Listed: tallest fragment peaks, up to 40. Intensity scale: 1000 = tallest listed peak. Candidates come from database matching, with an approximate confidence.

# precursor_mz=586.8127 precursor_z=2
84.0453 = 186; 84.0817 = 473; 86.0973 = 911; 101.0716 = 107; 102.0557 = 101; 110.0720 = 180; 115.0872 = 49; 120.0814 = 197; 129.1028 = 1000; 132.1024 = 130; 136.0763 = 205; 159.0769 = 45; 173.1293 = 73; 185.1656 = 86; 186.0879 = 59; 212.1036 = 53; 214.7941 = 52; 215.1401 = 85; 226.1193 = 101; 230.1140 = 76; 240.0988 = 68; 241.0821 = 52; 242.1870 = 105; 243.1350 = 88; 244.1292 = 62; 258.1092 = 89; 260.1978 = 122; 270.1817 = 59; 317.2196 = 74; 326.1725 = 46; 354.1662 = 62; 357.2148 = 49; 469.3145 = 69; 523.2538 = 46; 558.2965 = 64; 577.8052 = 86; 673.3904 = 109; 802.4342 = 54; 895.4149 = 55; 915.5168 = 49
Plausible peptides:
1. QELEGQLDKL 99%
Chemical formula: C50H85N13O19
Theoretical neutral mass: 1171.6085 Da
Precursor error: +2.0 ppm
Explained intensity: 52%
Organism: Homo sapiens
Neutral mass: 1171.611 Da
Residues the ladder does not order: Q1-E2, G5-D8
Peak assignments: imm. E-H2O at 84.0453; imm. K-NH3 at 84.0817; imm. L/I at 86.0973; a1 at 101.0716; imm. E at 102.0557; y1 at 132.1024; a2 at 230.1140; b2-H2O at 240.0988; b2-NH3 at 241.0821; y2-H2O at 242.1870; b2 at 258.1092; y2 at 260.1978; b3-NH3 at 354.1662; y3-H2O at 357.2148; parent-H2O^2 at 577.8052; y6 at 673.3904; y7 at 802.4342; b8-H2O at 895.4149; y8 at 915.5168

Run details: The sample was obtained from Homo sapiens. Sample details: strain: HAP1; material: cultured cells; extract: HLA class I immunopeptides (W6/32 immunoprecipitation). The experiment did not involve protease digestion of the sample. Tandem mass spectra were obtained on Q Exactive HF by means of HCD fragmentation.